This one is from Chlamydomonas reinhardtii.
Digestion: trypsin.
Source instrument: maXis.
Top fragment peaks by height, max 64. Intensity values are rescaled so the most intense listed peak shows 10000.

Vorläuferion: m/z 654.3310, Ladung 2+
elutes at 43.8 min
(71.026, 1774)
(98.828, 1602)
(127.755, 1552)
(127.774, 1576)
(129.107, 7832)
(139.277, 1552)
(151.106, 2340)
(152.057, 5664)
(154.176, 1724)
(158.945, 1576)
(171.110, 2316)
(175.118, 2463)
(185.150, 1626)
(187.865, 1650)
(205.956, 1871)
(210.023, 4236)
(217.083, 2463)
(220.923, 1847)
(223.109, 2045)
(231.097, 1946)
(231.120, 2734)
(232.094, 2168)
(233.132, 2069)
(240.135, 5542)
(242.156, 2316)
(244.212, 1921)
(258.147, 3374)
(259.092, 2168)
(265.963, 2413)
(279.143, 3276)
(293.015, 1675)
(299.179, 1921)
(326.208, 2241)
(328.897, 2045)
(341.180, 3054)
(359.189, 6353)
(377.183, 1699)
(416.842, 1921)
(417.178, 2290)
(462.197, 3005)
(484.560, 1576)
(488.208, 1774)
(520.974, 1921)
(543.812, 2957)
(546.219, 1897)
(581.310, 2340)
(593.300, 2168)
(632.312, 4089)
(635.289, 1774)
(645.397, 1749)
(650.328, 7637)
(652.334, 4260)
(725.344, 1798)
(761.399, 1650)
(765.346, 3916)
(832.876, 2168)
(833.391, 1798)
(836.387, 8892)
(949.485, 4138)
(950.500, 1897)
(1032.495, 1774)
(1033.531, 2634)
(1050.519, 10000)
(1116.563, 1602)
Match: EKTIADQFEAR (99%)
PTMs: none | Molecular formula: C56H90N16O20 | Calculated monoisotopic mass: 1306.6517 Da | Error: -3.3 ppm | Intensity explained: 36% | Bonds covered: 6 of 10 | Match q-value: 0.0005 | Source protein: Ribosomal protein L19 (CHLRE_02g075700v5, A8IA18) | Species: Chlamydomonas reinhardtii | Order not fixed by the main ion series: E1-K2, Q7-A10
Interpreted peaks:
| m/z | ion |
|---|---|
| 1050.519 | y9 |
| 836.387 | y7 |
| 650.328 | y5 |
| 359.189 | b3 |
| 240.135 | b2-H2O |
| 949.485 | y8 |
| 632.312 | y5-H2O |
| 765.346 | y6 |
| 258.147 | b2 |
| 341.180 | b3-H2O |
| 462.197 | int ADQF |
| 175.118 | y1 |
| 1032.495 | y9-H2O |